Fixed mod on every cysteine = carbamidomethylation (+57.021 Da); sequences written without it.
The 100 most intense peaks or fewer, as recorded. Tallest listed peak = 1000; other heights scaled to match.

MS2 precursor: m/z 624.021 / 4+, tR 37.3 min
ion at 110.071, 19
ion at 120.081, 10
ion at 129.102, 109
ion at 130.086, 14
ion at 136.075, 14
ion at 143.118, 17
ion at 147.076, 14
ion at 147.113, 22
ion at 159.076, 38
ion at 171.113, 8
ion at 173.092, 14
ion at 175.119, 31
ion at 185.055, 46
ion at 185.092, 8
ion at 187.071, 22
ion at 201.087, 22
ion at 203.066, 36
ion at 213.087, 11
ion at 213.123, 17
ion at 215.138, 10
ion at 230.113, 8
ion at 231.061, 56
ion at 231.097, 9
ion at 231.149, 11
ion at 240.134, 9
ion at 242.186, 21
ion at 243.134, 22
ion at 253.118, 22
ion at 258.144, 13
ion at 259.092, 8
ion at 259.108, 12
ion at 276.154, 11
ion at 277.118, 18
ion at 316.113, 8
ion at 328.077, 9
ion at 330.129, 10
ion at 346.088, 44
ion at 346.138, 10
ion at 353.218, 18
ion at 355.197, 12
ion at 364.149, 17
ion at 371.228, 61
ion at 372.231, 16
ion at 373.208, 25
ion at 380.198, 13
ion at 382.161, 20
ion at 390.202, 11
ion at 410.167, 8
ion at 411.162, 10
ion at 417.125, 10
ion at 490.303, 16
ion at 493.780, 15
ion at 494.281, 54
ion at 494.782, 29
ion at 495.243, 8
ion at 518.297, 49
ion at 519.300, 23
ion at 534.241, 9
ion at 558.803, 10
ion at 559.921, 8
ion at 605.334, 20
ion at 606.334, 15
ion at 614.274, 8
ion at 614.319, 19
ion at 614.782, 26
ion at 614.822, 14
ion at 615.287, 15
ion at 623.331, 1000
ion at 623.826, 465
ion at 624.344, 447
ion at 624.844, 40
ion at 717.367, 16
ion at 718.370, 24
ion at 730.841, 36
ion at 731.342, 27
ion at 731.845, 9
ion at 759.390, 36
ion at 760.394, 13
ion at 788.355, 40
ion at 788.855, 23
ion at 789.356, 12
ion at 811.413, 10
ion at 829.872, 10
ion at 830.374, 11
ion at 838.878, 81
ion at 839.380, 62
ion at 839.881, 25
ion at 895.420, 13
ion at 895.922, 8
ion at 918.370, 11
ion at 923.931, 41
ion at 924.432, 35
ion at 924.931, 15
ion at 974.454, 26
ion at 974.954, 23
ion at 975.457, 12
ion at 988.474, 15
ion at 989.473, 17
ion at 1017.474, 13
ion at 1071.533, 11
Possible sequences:
1) DDDAETGLTDGEEKEEPKEEEK - 0.99
Molecular formula: C100H157N25O49
Intensity explained: 25%
Bond coverage: 14 of 21
Order taken from the database: G11-K14, P17-K18
Fragment annotation: 129.102 y1-H2O, 130.086 y1-NH3, 147.113 y1, 203.066 a2, 231.061 b2, 258.144 y2-H2O, 259.108 y4-NH3 2+, 276.154 y2, 316.113 int. DAE, 328.077 b3-H2O, 346.088 b3, 355.197 int. EPK, 373.208 int. TGLT, 380.198 y6 2+, 417.125 b4, 534.241 y4, 730.841 y12 2+, 731.342 y12 2+ 13C, 731.845 y12 2+ 13C2, 759.390 y6, 760.394 y6 13C, 788.355 y13 2+, 788.855 y13 2+ 13C, 789.356 y13 2+ 13C2, 829.872 y14-H2O 2+, 830.374 y14-H2O 2+ 13C, 838.878 y14 2+, 839.380 y14 2+ 13C, 839.881 y14 2+ 13C2, 895.420 y15 2+, 895.922 y15 2+ 13C, 918.370 b9, 923.931 y16 2+, 924.432 y16 2+ 13C, 924.931 y16 2+ 13C2, 974.454 y17 2+, 974.954 y17 2+ 13C, 975.457 y17 2+ 13C2, 1017.474 y8

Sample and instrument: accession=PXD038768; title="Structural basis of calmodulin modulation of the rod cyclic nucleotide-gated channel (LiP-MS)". Species of origin: Bos taurus. Recorded for this sample: material: rod outer segment membranes. The peptides come from proteins digested with trypsin. Setup: Orbitrap Exploris 480, HCD.